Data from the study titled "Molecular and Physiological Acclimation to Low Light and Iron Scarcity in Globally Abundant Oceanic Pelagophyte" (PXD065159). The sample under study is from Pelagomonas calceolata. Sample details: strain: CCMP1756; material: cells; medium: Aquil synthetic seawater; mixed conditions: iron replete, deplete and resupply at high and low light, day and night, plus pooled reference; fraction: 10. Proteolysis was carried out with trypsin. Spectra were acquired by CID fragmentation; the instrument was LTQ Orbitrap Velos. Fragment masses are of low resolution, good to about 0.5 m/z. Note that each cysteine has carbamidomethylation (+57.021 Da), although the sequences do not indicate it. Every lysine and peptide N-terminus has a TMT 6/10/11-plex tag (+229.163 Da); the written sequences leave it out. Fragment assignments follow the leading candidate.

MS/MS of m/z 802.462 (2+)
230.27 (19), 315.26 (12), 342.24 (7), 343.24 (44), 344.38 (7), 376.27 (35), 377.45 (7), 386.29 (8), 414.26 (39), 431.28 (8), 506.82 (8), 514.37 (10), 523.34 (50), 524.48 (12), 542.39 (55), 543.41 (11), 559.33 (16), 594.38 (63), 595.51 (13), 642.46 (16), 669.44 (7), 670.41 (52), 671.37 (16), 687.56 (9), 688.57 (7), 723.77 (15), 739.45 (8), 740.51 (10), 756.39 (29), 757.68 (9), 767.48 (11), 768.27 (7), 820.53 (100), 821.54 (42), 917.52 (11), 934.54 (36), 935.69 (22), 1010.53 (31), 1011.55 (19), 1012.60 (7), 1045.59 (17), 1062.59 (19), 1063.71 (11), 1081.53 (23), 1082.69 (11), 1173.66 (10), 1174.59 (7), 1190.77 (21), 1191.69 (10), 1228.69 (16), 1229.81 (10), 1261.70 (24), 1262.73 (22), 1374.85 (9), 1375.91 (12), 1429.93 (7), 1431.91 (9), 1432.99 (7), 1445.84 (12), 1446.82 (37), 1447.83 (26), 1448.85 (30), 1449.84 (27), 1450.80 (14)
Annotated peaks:
376.27 y1
523.34 y2
594.38 y3
820.53 y5
934.54 y6
1062.59 y7
1190.77 y8
1261.70 y9
343.24 b1
414.26 b2
542.39 b3
670.41 b4
1010.53 b7
1081.53 b8
1228.69 b9
917.52 y6-NH3
1045.59 y7-NH3
1173.66 y8-NH3
767.48 b5-NH3
315.26 a1
386.29 a2
514.37 a3
642.46 a4
377.45 y1 M+1
524.48 y2 M+1
543.41 b3 M+1
595.51 y3 M+1
671.37 b4 M+1
821.54 y5 M+1
935.69 y6 M+1
1011.55 b7 M+1
1063.71 y7 M+1
1082.69 b8 M+1
1174.59 y8-NH3 M+1
1191.69 y8 M+1
1229.81 b9 M+1
1262.73 y9 M+1
Peptide matches:
1. LAQQNPEAFK, 99%
Chemical formula: C67[13C]8H120N16[15N]2O20 | Explained intensity: 72% | Backbone bonds with an ion: 8 of 9 | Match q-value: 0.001 | Organism: Pelagomonas calceolata | Neutral mass: 1602.909 Da | Residues the ladder does not order: P6-E7